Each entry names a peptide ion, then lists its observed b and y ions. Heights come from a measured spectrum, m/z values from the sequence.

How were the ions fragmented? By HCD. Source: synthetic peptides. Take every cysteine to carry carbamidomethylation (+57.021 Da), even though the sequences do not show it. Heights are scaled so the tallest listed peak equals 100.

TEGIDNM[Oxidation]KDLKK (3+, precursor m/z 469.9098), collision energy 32
147.113	43	y1
194.650	2	y3^2
231.098	59	b2
275.208	15	y2
288.119	10	b3
316.211	1	y5^2
388.292	27	y3
389.728	2	y6^2
446.750	19	y7^2
503.319	11	y4
504.263	31	y8^2
510.719	1	b9^2
560.805	9	y9^2
589.316	100	y10^2
630.273	1	b6
631.308	1	b11^2
631.414	8	y5
653.837	15	y11^2
778.449	3	y6
892.492	4	y7
1007.519	10	y8
1020.430	1	b9

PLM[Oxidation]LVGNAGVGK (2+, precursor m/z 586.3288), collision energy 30
147.113	7	y1
204.134	33	y2
211.144	55	b2
303.203	9	y3
358.180	81	b3
360.224	11	y4
431.261	10	y5
471.264	39	b4
481.260	12	y10^2
537.802	11	y11^2
545.304	11	y6
570.332	17	b5
602.326	100	y7
627.353	2	b6
701.394	67	y8
812.433	2	b8
814.478	79	y9
869.455	6	b9
961.514	68	y10
968.523	2	b10
1074.598	15	y11

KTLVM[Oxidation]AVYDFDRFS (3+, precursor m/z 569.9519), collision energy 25
106.050	24	y1
253.118	14	y2
295.173	34	b5^2
330.691	28	b6^2
336.161	9	y5^2
343.234	3	b3
380.225	15	b7^2
393.674	3	y6^2
409.219	6	y3
442.302	14	b4
461.757	2	b8^2
475.206	27	y7^2
519.270	2	b9^2
524.246	24	y4
524.740	2	y8^2
589.338	22	b5
633.777	2	y10^2
660.375	84	b6
671.315	44	y5
759.443	62	b7
786.342	64	y6
790.377	3	y13^2
801.903	12	b13^2
922.507	5	b8
949.405	100	y7
1037.534	7	b9
1048.473	4	y8
1119.510	2	y9

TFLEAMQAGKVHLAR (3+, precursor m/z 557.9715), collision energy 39
175.119	100	y1
246.156	30	y2
248.653	6	y4^2
249.123	84	b2
298.187	6	y5^2
359.240	24	y3
362.207	4	b3
390.746	13	y7^2
426.264	6	y8^2
490.293	7	y9^2
496.299	60	y4
555.814	30	y10^2
591.332	33	y11^2
595.367	45	y5
655.854	22	y12^2
712.396	21	y13^2
723.462	11	y6
780.484	83	y7
851.521	99	y8
979.580	44	y9
1110.620	15	y10
1181.657	14	y11
1310.700	6	y12

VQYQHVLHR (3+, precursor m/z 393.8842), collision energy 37
175.119	100	y1
228.134	5	b2
312.178	22	y2
331.198	10	y5^2
425.262	39	y3
524.330	38	y4
661.389	30	y5
789.448	9	y6

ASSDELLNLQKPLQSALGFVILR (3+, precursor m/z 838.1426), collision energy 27
159.076	15	b2
175.119	12	y1
288.203	12	y2
490.178	22	b5
500.355	15	y4
603.262	24	b6
647.424	15	y5
657.401	46	y12^2
704.445	95	y6
716.346	33	b7
721.448	56	y13^2
785.477	43	y14^2
817.529	63	y7
830.389	18	b8
842.019	34	y15^2
888.567	17	y8
899.041	100	y16^2
943.473	18	b9
955.583	88	y17^2
975.599	54	y9
1012.125	44	y18^2
1071.532	17	b10
1076.646	23	y19^2
1103.657	19	y10
1177.676	14	y21^2
1313.794	47	y12

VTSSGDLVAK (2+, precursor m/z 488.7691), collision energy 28
147.113	4	y1
201.123	57	b2
218.150	11	y2
288.155	1	b3
317.218	9	y3
345.195	1	y7^2
375.187	1	b4
388.711	2	y8^2
430.302	8	y4
432.209	2	b5
439.235	4	y9^2
545.329	2	y5
547.236	1	b6
602.351	14	y6
660.320	2	b7
689.383	23	y7
776.415	100	y8
877.463	34	y9

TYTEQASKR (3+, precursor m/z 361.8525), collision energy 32
175.119	100	y1
390.246	32	y3
410.220	16	y7^2
461.283	61	y4
589.342	72	y5
718.384	17	y6

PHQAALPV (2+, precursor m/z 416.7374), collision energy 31
118.086	1	y1
215.139	100	y2
217.611	1	b4^2
235.119	18	b2
253.130	2	b5^2
309.672	1	b6^2
328.223	2	y3
358.198	1	b7^2
363.178	12	b3
434.215	9	b4
505.252	27	b5
618.336	23	b6